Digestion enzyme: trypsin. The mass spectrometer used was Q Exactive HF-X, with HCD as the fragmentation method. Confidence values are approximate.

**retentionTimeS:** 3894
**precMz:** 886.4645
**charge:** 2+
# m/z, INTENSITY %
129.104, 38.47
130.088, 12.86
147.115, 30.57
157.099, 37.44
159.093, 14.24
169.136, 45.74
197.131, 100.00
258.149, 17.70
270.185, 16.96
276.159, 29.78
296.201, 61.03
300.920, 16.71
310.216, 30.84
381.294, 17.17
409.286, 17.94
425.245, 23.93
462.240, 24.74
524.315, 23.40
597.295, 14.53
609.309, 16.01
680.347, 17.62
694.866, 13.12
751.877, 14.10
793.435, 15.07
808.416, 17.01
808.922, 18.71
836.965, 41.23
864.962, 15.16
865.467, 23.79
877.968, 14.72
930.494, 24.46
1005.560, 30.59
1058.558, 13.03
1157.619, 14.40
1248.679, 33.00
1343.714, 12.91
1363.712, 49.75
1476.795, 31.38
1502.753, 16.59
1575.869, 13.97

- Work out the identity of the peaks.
  - y1+ +K, 147.115
- y2+ +E, 276.159
- y3+ +W, 462.240
- y4+ +F, 609.309
- y5+ +A, 680.347
- y6+ +L, 793.435
- y7+ +H, 930.494
- y8+ +Q, 1058.558
- y9+ +V, 1157.619
- y12+ +DTE, 1502.753
- y12++, 751.877
- y13++ +I, 808.416
- b1+ +[Carbamyl]-L, 157.099
- b2+ +I, 270.185
- y1-NH3+, 130.088
- y2-H2O+, 258.149
- b5-H2O+, 597.295
- a1+, 129.104
- immonium W, 159.093
- y13++ isotope, 808.922

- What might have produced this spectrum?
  {"[Carbamyl]-LIDTEVQHLAFWEK": 0.85}

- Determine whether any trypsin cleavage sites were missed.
  Missed sites: 0.

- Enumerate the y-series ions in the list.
  y1, y2, y3, y4, y5, y6, y7, y8, y9, y12 and y13.

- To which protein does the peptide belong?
  VOC family protein (KII88_01870, A0AB35FXA3, Leuconostoc gelidum), residues 92 to 105.